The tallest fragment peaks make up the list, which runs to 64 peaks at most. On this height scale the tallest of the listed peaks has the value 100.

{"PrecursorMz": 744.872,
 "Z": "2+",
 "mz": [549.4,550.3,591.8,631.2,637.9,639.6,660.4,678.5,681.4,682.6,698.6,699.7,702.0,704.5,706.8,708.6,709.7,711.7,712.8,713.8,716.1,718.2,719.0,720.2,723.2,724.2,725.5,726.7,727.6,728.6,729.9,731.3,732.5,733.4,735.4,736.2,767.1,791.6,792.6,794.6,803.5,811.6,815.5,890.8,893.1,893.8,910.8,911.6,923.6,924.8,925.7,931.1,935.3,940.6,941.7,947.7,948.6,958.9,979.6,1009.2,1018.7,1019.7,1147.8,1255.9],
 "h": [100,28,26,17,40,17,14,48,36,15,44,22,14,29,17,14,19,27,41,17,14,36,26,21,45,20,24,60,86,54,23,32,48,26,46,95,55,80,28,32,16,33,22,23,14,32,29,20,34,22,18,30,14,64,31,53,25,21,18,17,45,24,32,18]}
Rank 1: NNLEAGVLEPAM[Oxidation]SK
Est. probability: 0.99
Close rivals: none
Mods: oxidation on M12; Calculated mass: 1487.7290 Da; Bond coverage: 8 of 13; Neutral mass: 1487.729 Da; Order taken from the database: G6-V7, P10-M12, S13-K14
Fragment ions: {"y5": 549.4, "y6": 678.5, "y7": 791.6, "y9": 947.7, "y10": 1018.7, "y11": 1147.8, "y12^2": 631.2, "b7": 698.6, "b8": 811.6, "b9": 940.6, "b12": 1255.9, "y6-H2O": 660.4, "precursor-H2O^2": 736.2, "y5+i": 550.3, "b7+i": 699.7, "y7+i": 792.6, "b9+i": 941.7, "y9+i": 948.6}

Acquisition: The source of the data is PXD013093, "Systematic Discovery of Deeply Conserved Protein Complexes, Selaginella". Sample species: Selaginella moellendorffii. Sample conditions: run type: fraction series; material: green tissue; extract: native protein extract, size exclusion chromatography; fraction: SEC fraction 05. The proteins underwent trypsin digestion. Data were collected on Orbitrap Fusion Lumos. Fragment m/z values are accurate only to about 0.5.